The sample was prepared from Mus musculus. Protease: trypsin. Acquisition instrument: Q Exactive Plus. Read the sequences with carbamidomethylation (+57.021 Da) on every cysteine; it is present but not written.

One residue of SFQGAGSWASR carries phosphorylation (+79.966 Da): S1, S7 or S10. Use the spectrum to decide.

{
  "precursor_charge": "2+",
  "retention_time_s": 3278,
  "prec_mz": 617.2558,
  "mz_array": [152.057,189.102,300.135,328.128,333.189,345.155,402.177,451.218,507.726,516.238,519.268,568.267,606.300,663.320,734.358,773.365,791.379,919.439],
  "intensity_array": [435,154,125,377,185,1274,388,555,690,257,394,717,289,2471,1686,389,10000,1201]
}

The assignment to S1 agrees with y6+ at 663.320, y7+ at 734.358 and y8+ at 791.379, while the assignment to S7 does not. On the basis of y6+ at 663.320, y7+ at 734.358 and y8+ at 791.379, the site that fits is S1, not S10. Modification site S1, peptide S[Phospho]FQGAGSWASR.

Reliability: 99%
Fragment assignments: y3+ +ASR (333.189); y4+ +W (519.268); y5+ +S (606.300); y6+ +G (663.320); y7+ +A (734.358); y8+ +G (791.379); y9+ +Q (919.439); y8-H2O+ (773.365); y9-H2O++ (451.218); b3-H3PO4+ (345.155); b4-H3PO4+ (402.177); precursor-H3PO4++ (568.267)